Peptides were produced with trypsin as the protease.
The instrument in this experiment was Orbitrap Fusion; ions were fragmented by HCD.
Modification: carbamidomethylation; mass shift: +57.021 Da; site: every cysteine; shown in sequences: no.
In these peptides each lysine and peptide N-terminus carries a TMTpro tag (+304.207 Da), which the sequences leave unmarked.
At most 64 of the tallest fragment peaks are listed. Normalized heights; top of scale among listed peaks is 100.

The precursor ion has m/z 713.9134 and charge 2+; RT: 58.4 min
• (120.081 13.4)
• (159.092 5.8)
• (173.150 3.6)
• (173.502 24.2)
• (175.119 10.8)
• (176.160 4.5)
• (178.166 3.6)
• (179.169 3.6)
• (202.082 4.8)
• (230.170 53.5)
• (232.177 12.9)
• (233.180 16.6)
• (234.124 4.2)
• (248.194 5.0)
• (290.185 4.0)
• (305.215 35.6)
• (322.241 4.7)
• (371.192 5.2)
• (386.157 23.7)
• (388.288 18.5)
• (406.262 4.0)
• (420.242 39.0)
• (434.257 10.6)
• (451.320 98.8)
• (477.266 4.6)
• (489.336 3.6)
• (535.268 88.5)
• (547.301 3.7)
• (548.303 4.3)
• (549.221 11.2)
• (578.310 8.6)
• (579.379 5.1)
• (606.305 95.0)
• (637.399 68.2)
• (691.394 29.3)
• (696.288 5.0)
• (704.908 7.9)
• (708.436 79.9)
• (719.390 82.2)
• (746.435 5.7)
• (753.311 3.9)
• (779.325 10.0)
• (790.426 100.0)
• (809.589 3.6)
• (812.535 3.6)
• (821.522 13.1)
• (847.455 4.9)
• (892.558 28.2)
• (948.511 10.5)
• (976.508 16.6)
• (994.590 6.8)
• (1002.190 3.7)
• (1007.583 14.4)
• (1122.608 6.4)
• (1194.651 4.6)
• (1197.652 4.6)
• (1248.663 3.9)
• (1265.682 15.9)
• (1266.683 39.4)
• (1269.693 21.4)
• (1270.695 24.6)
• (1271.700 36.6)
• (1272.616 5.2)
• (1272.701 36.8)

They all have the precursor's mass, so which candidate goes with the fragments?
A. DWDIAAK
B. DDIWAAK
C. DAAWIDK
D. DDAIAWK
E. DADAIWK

Final answer: D, DDAIAWK. The b and y ion matches total 4 for A, 6 for B, 4 for C, 12 for D and 8 for E.

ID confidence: 99%
Fragment matches:
790.426  b5
451.320  y1
606.305  b3
535.268  b2
719.390  b4
708.436  y3
637.399  y2
420.242  b1
305.215  cleaved tag
691.394  a4
892.558  y5
976.508  b6
1007.583  y6
821.522  y4
948.511  a6
578.310  a3
704.908  precursor-H2O^2
159.092  Imm-W
371.192  internal-DAIA